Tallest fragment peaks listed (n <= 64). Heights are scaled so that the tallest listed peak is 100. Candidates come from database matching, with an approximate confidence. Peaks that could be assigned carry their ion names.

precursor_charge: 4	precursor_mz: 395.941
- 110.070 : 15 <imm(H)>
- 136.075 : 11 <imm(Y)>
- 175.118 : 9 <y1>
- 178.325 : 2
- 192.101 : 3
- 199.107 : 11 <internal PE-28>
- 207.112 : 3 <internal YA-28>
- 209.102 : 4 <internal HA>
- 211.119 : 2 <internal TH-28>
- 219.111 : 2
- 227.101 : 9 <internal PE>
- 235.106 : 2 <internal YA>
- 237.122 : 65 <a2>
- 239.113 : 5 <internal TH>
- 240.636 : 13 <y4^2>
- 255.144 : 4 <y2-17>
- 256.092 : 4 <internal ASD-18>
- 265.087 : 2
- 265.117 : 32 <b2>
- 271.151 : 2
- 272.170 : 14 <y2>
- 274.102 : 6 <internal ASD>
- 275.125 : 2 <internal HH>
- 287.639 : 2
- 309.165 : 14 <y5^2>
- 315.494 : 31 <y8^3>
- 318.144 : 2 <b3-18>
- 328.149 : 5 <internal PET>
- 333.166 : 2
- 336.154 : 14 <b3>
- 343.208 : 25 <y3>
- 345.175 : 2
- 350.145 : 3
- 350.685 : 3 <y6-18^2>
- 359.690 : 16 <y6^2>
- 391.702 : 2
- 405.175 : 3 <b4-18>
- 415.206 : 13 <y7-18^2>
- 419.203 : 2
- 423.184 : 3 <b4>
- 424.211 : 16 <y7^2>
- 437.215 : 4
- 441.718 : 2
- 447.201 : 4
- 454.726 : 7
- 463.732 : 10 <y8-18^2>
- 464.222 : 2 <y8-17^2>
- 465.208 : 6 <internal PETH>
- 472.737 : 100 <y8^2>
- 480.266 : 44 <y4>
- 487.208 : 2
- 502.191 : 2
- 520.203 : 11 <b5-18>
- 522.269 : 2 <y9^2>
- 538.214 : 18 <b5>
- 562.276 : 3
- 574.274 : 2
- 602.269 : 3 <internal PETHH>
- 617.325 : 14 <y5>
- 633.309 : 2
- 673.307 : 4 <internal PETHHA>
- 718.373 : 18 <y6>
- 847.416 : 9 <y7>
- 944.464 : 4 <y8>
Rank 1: TYASDVPETHHAPR
Est. probability: 99%
Alternatives: none
PTMs: none; Theoretical neutral mass: 1579.7379 Da; Share of listed intensity explained: 92%; Bond coverage: 12 of 13; Termini: one end was not made by the enzyme; Order not fixed by the main ion series: T1-Y2

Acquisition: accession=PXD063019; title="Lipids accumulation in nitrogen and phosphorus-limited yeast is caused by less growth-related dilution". Organisms in this study: Yarrowia lipolytica and Rhodotorula toruloides. Experimental condition: strain: IFO0880; material: cells; method: label-free data-dependent acquisition, Orbitrap Fusion Lumos. Peptides were produced with trypsin as the protease. Spectra were acquired by HCD fragmentation.